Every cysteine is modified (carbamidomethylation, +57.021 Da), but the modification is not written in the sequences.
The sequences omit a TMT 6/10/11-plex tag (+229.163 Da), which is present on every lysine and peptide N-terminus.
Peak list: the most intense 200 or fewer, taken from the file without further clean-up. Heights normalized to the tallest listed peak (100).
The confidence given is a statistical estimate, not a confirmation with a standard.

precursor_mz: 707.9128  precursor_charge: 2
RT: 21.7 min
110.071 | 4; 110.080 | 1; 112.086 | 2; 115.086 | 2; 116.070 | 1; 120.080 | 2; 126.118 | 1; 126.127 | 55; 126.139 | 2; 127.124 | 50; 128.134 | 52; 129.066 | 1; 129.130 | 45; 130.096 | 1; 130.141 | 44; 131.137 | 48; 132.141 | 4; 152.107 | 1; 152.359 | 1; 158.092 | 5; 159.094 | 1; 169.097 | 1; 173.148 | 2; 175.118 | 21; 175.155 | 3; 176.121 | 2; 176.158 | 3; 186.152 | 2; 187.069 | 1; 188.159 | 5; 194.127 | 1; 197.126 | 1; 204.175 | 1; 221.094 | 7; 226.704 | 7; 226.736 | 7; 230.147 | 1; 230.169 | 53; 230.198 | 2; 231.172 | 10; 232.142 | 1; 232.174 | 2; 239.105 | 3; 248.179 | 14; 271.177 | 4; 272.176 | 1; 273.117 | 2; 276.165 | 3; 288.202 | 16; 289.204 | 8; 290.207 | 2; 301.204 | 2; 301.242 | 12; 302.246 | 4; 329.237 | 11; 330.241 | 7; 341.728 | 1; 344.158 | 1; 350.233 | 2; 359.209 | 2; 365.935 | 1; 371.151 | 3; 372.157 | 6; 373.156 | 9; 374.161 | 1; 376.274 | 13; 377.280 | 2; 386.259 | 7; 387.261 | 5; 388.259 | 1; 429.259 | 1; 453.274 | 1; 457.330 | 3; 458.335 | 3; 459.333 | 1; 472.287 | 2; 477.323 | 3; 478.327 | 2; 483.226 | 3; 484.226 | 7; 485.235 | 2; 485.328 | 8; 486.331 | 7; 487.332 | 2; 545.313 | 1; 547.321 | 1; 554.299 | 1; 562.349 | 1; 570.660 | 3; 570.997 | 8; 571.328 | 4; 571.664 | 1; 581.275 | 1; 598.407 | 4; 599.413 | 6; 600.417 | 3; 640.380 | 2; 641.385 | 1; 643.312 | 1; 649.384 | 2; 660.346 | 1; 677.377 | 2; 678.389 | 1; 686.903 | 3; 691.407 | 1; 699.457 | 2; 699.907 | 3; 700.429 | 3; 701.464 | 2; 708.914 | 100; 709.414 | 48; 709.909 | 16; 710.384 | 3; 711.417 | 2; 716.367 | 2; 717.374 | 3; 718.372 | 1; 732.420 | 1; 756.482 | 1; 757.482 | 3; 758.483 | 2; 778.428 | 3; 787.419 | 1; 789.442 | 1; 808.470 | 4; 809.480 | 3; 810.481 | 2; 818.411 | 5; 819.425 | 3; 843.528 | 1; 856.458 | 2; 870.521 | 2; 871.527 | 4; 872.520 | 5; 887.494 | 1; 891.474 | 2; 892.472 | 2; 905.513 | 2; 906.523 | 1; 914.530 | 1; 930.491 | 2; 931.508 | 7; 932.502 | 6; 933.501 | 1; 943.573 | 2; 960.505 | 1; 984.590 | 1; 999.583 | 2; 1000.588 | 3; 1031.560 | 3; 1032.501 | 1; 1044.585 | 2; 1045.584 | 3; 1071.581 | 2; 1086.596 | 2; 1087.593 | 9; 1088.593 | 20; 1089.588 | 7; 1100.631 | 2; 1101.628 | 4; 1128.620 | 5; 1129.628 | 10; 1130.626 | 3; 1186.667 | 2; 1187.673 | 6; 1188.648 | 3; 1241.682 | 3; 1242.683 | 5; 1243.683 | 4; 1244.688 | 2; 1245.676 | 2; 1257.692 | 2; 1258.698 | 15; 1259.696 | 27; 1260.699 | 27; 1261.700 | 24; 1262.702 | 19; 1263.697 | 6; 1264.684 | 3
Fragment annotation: y1+ at 175.118, y2+ at 288.202, y7+ at 716.367, y9+ at 930.491, y11+ at 1086.596, b1+ at 329.237, b2+ at 386.259, b3+ at 485.328, b4+ at 598.407, b5+ at 699.457, b6+ at 756.482, b7+ at 870.521, y1-NH3+ at 158.092, y2-NH3+ at 271.177, a1+ at 301.242, a3+ at 457.330, internal TGN at 273.117, internal TGNA at 344.158, imm. R-NH3 at 112.086, whole tag at 230.169, tag reporter at 126.118, tag reporter at 126.127, tag reporter at 127.124, tag reporter at 128.134, tag reporter at 129.130, tag reporter at 130.141, tag reporter at 131.137, tag reporter M+1 at 132.141, y1-NH3+ M+1 at 159.094, y1+ M+1 at 176.121, whole tag M+1 at 231.172, whole tag M+2 at 232.174, y2-NH3+ M+1 at 272.176, y2+ M+1 at 289.204, y2+ M+2 at 290.207, a1+ M+1 at 302.246
Call: VGVLTGNAGEIR, probability 99%
Modified residues: only the fixed ones
Calculated mass: 1413.8143 Da
Precursor error: -2.3 ppm
Protein: Peroxidase 45 (PER45, Q96522)
Protein's organism: Arabidopsis thaliana
Neutral mass: 1413.811 Da
Order taken from the database: A8-E10

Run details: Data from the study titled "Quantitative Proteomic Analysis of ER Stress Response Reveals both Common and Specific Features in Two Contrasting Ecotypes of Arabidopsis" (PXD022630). Taxonomy: Arabidopsis thaliana. Conditions of this sample: material: whole seedlings. Protease: trypsin. The measurements used Q Exactive as the mass spectrometer and HCD for fragmentation.